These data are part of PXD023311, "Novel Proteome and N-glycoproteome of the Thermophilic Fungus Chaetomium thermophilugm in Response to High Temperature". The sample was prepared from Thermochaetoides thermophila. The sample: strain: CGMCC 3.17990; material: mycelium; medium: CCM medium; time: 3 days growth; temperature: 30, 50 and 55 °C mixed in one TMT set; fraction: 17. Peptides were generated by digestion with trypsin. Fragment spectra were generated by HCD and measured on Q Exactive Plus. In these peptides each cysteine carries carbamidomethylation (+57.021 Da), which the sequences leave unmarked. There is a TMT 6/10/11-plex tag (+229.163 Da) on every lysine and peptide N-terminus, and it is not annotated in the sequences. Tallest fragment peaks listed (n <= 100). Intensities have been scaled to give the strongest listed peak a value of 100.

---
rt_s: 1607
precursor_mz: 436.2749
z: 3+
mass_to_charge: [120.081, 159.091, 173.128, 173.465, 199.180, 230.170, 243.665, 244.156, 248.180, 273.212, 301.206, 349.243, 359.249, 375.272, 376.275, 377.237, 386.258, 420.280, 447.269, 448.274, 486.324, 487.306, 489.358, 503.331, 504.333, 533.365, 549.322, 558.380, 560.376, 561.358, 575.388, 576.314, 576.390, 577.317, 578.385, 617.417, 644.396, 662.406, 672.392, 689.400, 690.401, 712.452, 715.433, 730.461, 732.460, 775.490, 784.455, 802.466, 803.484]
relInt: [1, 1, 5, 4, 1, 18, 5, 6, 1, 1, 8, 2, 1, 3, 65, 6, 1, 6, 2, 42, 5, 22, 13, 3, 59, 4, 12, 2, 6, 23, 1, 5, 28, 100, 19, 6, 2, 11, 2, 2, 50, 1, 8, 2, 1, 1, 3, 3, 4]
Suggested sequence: FAELIQK
Match confidence: 99%
Other candidates: none close
Modified residues: only the fixed ones
Chemical formula: C56[13C]8H105N11[15N]2O15
Precursor mass error: -2.6 ppm
Cleavages seen: 6 of 6
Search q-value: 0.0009
Protein match: Elongation factor 1-alpha (CTHT_0012210, G0S136)
Species: Chaetomium thermophilum
Measured neutral mass: 1305.803 Da
Residues the ladder does not order: none
Ion assignments:
376.275 → y(1)+
504.333 → y(2)+
617.417 → y(3)+
377.237 → b(1)+
448.274 → b(2)+
577.317 → b(3)+
690.401 → b(4)+
803.484 → b(5)+
359.249 → y(1)-NH3+
486.324 → y(2)-H2O+
487.306 → y(2)-NH3+
244.156 → y(2)-NH3++
672.392 → b(4)-H2O+
349.243 → a(1)+
420.280 → a(2)+
549.322 → a(3)+
662.406 → a(4)+
775.490 → a(5)+
120.081 → imm F
230.170 → tag ion